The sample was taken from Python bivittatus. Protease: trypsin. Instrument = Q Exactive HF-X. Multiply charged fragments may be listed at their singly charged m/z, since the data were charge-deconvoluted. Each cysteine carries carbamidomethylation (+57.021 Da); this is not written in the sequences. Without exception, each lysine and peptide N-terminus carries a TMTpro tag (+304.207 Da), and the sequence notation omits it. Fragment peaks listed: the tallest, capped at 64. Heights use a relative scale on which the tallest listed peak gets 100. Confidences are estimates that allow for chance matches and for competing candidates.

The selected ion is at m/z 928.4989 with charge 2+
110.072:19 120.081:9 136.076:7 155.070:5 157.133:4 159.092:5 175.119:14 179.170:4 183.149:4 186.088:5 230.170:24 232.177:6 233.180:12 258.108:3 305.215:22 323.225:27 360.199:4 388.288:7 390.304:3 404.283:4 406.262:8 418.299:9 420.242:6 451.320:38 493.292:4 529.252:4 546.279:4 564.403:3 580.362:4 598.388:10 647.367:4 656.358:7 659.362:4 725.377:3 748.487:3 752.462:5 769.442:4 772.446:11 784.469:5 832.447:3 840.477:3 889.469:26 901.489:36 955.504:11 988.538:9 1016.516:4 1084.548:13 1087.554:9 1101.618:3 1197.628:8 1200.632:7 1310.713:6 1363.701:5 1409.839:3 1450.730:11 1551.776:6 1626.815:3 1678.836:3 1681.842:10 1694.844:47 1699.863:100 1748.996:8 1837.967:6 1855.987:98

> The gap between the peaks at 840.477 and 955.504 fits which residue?
The spacing of 115.027 matches aspartate (D), whose residue mass is 115.027.

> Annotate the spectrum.
ion	m/z
parent	1855.987
y7	901.489
cleaved tag	305.215
y1	175.119
b7	1084.548
y12	1450.730
b6	955.504
y6	772.446
y9	1087.554
b8	1197.628
b1	406.262
Imm-Y	136.076
b3	656.358
y10	1200.632
b9	1310.713
Imm-W	159.092
y11	1363.701
b4	769.442
y3	360.199
y8	1016.516
y4	546.279
y5	659.362
b2	493.292
y4-NH3	529.252
b5	840.477

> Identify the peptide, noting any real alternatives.
TSYLADEILWGQR (high)

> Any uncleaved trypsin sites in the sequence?
Count: 0.

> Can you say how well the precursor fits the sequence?
m/z calculated: 928.4973. Resulting error: +1.7 ppm.